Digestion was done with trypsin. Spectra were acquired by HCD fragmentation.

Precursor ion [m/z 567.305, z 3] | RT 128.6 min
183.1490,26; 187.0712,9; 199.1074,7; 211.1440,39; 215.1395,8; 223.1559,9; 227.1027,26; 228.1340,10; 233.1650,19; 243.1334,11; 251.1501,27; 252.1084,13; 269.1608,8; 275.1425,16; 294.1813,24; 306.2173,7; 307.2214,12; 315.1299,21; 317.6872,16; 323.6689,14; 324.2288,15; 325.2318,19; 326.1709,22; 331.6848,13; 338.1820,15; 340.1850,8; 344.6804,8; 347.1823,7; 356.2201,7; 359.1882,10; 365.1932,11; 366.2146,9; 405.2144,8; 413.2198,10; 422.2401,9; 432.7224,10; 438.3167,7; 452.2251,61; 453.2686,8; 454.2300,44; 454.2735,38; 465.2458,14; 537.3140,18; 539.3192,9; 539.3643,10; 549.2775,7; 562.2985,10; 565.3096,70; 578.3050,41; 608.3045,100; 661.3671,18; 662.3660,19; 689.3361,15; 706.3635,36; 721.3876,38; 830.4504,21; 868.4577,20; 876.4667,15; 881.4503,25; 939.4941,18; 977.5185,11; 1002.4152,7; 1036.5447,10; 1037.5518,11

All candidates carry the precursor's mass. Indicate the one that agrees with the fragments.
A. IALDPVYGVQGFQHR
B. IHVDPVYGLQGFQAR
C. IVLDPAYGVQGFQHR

Candidate B. Match counts for b and y ions: 0 for A, 8 for B and 0 for C.

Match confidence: 0.99
Fragment matches: y5 (578.3050); y6 +Q (706.3635); y8 +GL (876.4667); b2 +IH (251.1501); b4 +VD (465.2458); b5 +P (562.2985); b6 +V (661.3671); b8 +YG (881.4503); y6-NH3 (689.3361); a2 (223.1559)
Probable second peptide in the scan: SIHNIPPAFIGEQFK/3 at m/z 566.64, with y2 (294.1813); b3 (338.1820); y3 (422.2401); b4 (452.2251); b5 (565.3096); y5 (608.3045); b6 (662.3660); y6 (721.3876); b8 (830.4504); y7 (868.4577); y8 (939.4941); b9 (977.5185); y9 (1036.5447)